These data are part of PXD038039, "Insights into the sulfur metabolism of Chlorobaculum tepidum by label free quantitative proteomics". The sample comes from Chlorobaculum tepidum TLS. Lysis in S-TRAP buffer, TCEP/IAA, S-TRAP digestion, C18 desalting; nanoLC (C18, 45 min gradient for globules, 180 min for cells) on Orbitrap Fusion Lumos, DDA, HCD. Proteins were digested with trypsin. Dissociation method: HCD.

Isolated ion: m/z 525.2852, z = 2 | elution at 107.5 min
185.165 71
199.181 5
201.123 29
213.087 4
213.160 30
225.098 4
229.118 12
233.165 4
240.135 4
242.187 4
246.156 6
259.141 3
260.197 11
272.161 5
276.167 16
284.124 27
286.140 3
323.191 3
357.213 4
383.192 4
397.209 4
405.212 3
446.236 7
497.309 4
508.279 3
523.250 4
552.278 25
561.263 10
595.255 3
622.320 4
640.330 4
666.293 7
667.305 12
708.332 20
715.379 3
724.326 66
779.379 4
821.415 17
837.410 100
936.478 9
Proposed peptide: LVIGDFETR
Reliability: high, 99%
Elemental formula: C47H76N12O15
Precursor error: +0.5 ppm
Intensity explained: 60%
Bonds covered: 7 of 8
Order not shown by the fragments: T8-R9
Fragment ions:
185.165 71 a2
199.181 5 ?
201.123 29 ?
213.087 4 ?
213.160 30 b2
225.098 4 ?
229.118 12 ?
233.165 4 ?
240.135 4 ?
242.187 4 ?
246.156 6 ?
259.141 3 y2-NH3
260.197 11 ?
272.161 5 ?
276.167 16 y2
284.124 27 ?
286.140 3 internal IGD
323.191 3 ?
357.213 4 ?
383.192 4 ?
397.209 4 ?
405.212 3 y3
446.236 7 ?
497.309 4 ?
508.279 3 ?
523.250 4 ?
552.278 25 y4
561.263 10 ?
595.255 3 ?
622.320 4 ?
640.330 4 ?
666.293 7 ?
667.305 12 y5
708.332 20 ?
715.379 3 ?
724.326 66 y6
779.379 4 ?
821.415 17 ?
837.410 100 y7
936.478 9 y8
Probably mixed in: DILFDAEAR, 2+, precursor 525.27. Ions: 229.118 (b2), 246.156 (y2), 446.236 (y4), 561.263 (y5), 708.332 (y6), 821.415 (y7)